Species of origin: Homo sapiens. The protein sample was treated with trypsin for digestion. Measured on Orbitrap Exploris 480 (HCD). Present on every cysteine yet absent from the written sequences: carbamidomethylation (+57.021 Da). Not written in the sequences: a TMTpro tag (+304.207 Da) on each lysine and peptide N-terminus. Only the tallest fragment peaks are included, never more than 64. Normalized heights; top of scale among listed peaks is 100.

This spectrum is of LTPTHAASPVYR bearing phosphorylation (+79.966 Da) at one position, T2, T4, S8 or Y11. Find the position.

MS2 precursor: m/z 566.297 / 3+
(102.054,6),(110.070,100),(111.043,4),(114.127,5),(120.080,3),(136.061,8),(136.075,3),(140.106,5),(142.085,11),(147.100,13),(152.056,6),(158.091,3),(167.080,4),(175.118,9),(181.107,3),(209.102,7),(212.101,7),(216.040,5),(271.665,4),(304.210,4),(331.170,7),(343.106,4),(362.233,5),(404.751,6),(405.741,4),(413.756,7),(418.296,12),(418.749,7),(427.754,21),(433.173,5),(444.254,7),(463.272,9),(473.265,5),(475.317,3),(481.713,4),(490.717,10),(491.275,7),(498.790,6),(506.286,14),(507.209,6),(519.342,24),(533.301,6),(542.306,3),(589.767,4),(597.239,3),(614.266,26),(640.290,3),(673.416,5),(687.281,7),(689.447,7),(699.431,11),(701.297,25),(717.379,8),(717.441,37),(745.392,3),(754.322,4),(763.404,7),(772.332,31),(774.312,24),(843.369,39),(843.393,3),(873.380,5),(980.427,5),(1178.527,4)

A modification at Y11 accounts for b8++ at 542.306 and y4 at 614.266, whereas one at S8 does not. The fragment evidence, b4 at 717.441, y6 at 772.332 and y7 at 843.369, agrees with Y11 but not with T4. Compatible with b4 at 717.441, y6 at 772.332 and y7 at 843.369: Y11. Not compatible: T2. Assigned site Y11: LTPTHAASPVY[Phospho]R.

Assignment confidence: firm
Matched peaks: 110.070 [imm(H)] | 136.075 [imm(Y)] | 158.091 [y1-NH3] | 175.118 [y1] | 181.107 [int HA-CO] | 209.102 [int HA] | 216.040 [imm(Y(ph))] | 343.106 [int VY[Phospho]] | 418.296 [b1] | 418.749 [b5-H2O++] | 427.754 [b5++] | 463.272 [b6++] | 481.713 [y8-H2O++] | 490.717 [y8++] | 498.790 [b7++] | 519.342 [b2] | 533.301 [b8-H2O++] | 542.306 [b8++] | 589.767 [y10++] | 597.239 [y4-NH3] | 614.266 [y4] | 640.290 [y11++] | 689.447 [a4] | 699.431 [b4-H2O] | 701.297 [y5] | 717.441 [b4] | 754.322 [y6-H2O] | 772.332 [y6] | 843.369 [y7] | 980.427 [y8] | 1178.527 [y10]